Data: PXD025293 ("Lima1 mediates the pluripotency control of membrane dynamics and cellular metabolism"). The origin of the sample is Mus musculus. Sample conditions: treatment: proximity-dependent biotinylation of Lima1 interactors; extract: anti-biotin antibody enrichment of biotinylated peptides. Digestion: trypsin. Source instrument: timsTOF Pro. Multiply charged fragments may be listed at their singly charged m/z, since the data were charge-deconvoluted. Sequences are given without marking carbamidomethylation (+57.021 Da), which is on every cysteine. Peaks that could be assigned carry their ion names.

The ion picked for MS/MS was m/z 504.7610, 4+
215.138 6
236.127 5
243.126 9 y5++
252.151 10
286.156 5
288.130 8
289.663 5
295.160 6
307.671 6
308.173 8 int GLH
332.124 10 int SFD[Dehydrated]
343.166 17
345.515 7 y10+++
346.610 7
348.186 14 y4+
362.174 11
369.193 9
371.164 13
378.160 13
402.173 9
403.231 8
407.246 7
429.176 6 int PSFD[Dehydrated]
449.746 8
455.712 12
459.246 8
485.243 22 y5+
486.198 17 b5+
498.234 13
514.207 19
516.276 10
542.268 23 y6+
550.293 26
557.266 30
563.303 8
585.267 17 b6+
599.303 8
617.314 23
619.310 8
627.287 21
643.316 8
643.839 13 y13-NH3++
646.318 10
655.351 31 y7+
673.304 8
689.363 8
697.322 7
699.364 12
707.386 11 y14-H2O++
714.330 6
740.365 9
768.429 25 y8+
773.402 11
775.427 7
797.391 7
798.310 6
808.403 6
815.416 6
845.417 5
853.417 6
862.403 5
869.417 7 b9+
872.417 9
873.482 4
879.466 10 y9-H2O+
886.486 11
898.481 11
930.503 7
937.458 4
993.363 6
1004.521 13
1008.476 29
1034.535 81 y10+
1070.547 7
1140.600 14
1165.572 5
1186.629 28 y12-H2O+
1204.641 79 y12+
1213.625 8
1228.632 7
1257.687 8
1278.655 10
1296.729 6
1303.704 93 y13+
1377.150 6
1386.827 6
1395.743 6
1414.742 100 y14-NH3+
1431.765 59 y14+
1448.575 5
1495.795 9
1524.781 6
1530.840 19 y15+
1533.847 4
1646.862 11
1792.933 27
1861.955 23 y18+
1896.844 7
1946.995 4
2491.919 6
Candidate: GPSFD[Dehydrated]VQVGLHELLGHGSGK, low, 40%; alternatively GPS[Dehydrated]FDVQVGLHELLGHGSGK, very low, 35%
Localization is not certain.
Measured neutral mass: 2015.015 Da